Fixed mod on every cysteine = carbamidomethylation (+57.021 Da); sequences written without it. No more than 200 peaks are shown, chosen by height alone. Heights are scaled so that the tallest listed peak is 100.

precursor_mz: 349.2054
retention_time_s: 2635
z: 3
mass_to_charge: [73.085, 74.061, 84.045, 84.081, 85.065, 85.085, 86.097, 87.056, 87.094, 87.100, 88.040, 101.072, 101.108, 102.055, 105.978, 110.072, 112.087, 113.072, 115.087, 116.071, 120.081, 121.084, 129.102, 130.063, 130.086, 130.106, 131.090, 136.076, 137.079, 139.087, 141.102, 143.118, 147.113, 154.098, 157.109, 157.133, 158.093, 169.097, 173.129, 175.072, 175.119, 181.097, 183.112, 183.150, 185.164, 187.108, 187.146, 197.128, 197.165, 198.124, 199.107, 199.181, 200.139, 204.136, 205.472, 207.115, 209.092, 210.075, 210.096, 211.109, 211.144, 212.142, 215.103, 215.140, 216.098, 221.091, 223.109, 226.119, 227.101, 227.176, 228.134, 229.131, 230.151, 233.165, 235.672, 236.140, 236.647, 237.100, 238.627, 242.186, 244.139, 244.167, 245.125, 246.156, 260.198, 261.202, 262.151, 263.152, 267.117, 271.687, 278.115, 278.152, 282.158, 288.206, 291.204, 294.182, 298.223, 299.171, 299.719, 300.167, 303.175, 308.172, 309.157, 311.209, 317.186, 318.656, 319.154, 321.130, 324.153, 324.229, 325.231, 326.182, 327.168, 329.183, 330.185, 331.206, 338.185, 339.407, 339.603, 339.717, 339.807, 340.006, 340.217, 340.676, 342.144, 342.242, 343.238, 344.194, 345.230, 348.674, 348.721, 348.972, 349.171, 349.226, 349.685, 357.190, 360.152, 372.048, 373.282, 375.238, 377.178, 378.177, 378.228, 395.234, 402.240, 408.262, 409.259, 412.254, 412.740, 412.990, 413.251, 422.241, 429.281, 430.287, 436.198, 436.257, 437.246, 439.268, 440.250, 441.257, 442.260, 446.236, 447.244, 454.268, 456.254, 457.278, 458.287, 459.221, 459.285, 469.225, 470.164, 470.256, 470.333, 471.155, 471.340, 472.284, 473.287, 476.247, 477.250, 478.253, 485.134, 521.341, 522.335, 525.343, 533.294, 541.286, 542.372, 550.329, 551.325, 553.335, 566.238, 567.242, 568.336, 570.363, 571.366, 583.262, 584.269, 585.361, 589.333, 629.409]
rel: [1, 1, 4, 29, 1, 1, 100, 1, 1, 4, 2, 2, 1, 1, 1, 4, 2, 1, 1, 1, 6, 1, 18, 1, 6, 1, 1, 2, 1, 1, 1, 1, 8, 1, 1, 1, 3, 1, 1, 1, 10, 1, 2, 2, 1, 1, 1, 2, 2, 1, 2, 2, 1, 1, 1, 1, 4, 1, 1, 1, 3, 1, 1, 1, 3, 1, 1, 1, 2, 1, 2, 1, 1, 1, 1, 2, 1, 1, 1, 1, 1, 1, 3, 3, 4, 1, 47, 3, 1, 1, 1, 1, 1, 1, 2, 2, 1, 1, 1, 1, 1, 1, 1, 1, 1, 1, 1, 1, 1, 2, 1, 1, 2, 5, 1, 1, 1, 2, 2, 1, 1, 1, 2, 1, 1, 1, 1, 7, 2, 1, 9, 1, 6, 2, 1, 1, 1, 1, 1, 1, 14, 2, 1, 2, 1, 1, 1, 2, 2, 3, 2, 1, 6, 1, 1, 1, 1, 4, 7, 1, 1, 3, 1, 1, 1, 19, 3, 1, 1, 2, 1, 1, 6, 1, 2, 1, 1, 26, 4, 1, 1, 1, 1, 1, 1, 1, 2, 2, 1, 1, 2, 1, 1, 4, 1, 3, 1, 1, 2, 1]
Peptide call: KTNLIVDSR (confidence 0.99)
Calculated mass: 1044.5928 Da
Mass error: +1.5 ppm
Backbone bonds with an ion: 7 of 8
Source protein: TRAF-interacting protein with FHA domain-containing protein A (TIFA, Q96CG3)
Taxon: Homo sapiens
Neutral mass: 1044.594 Da
Residues the ladder does not order: K1-T2
What each peak is: 175.119 y1 | 262.151 y2 | 377.178 y3 | 476.247 y4 | 238.627 y4 2+ | 589.333 y5 | 230.151 b2 | 344.194 b3 | 457.278 b4 | 570.363 b5 | 157.109 y1-H2O | 158.093 y1-NH3 | 244.139 y2-H2O | 245.125 y2-NH3 | 360.152 y3-NH3 | 459.221 y4-NH3 | 212.142 b2-H2O | 326.182 b3-H2O | 327.168 b3-NH3 | 439.268 b4-H2O | 440.250 b4-NH3 | 553.335 b5-NH3 | 101.108 a1 | 429.281 a4 | 187.108 VD-CO internal | 199.181 LI-CO internal | 200.139 NL-CO internal | 215.103 VD internal | 216.098 TN internal | 227.176 LI internal | 228.134 NL internal | 329.183 TNL internal | 74.061 imm(T) | 84.081 imm(K-NH3) | 86.097 imm(L/I) | 87.056 imm(N) | 88.040 imm(D) | 112.087 imm(R-NH3) | 85.085 imm(K-NH3) 13C | 87.100 imm(L/I) 13C | 263.152 y2 13C | 330.185 TNL internal 13C | 430.287 a4 13C | 441.257 b4-NH3 13C | 442.260 b4-NH3 13C2 | 477.250 y4 13C | 478.253 y4 13C2 | 571.366 b5 13C

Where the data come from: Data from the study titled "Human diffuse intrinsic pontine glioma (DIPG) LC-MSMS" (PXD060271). The sample comes from Homo sapiens. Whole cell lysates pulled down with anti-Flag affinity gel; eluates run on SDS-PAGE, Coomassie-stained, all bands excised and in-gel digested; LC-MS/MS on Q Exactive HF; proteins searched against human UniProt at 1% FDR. Sample details: material: cells; extract: anti-Flag immunoprecipitation. Digest: trypsin. Data were collected with HCD fragmentation on Q Exactive HF.